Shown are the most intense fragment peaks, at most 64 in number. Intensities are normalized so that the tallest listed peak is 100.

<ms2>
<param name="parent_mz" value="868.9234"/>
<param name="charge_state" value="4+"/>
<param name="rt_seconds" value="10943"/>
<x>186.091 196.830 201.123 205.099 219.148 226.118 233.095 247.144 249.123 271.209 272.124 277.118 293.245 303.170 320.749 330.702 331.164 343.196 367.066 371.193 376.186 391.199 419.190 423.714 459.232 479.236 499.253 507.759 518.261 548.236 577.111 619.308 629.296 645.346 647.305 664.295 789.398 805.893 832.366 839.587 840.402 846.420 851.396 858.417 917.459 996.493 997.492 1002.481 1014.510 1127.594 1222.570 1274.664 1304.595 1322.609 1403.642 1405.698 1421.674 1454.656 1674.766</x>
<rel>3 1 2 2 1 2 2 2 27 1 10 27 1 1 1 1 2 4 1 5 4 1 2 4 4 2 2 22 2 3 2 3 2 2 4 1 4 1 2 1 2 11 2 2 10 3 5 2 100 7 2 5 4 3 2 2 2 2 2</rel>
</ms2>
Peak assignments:
205.10 → internal TM-CO
219.15 → internal VF-CO
226.12 → internal PAG
233.10 → internal TM
247.14 → internal VF
249.12 → a_2+
272.12 → internal VDG
277.12 → b_2+
371.19 → internal VDGV
376.19 → b_3+
423.71 → y_8++
459.23 → y_9++
507.76 → y_10++
548.24 → b_5+
619.31 → a_6+
629.30 → b_6-H2O+
645.35 → y_5+
647.31 → b_6+
789.40 → y_7+
846.42 → y_8+
917.46 → y_9+
996.49 → y_10-H2O+
997.49 → y_10-NH3+
1014.51 → y_10+
1127.59 → y_11+
1274.66 → y_12+
1405.70 → y_13+
Leading candidate: FEVDGVVFEDGSKLESDLTMFIPAGSGHSVFR (0.90)
Theoretical neutral mass: 3471.6657 Da; Mass error: -0.3 ppm; Share of listed intensity explained: 82%; Backbone bonds with an ion: 12 of 31; Protein match: Sulfide-quinone reductase (CT1087, Q8KDG3); Observed mass: 3471.664 Da

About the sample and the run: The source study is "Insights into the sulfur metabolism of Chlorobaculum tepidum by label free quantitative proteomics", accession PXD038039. Organism: Chlorobaculum tepidum TLS. Conditions of this sample: material: whole cell lysate; time: 20 hours post incubation. Digestion enzyme: trypsin. MS/MS fragmentation: HCD.